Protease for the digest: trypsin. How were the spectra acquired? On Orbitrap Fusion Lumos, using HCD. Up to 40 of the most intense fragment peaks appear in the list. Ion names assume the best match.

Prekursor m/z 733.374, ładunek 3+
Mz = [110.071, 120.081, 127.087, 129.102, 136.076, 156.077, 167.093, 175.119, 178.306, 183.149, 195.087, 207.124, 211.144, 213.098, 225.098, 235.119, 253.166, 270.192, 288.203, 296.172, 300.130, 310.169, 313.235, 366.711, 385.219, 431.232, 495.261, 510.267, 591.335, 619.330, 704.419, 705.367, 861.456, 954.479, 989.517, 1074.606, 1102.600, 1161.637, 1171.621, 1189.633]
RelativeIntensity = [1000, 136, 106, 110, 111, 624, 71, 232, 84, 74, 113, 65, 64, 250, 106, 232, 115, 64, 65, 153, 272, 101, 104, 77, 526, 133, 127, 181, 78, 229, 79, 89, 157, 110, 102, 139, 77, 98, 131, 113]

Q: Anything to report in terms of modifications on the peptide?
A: Nope.

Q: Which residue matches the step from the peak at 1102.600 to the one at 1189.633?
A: The gap equals 87.033 and corresponds to serine (S), which has a residue mass of 87.032.

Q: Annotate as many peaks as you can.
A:
110.071,imm. H
120.081,imm. F
127.087,b2-NH3++
156.077,y1
183.149,internal PL-CO
195.087,y2-H2O
207.124,internal PH-CO
211.144,internal PL
213.098,y2
225.098,internal SH
235.119,internal PH
253.166,b2-NH3
270.192,b2
300.130,y3
310.169,b5++
366.711,b6++
385.219,b3
431.232,b7++
495.261,b8++
510.267,y5
591.335,a5
619.330,b5
705.367,b12-H2O++
861.456,b7
989.517,b8
1074.606,a9
1102.600,b9
1161.637,a10
1171.621,b10-H2O
1189.633,b10

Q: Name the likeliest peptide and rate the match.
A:
- IRDPHLEQLSHTFNPLSGH [almost certain]

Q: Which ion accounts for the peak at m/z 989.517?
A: m/z 989.517: b8, the first 8 residues (IRDPHLEQ), charge 1+.

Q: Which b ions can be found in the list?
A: b2, b3, b5, b6, b7, b8, b9 and b10.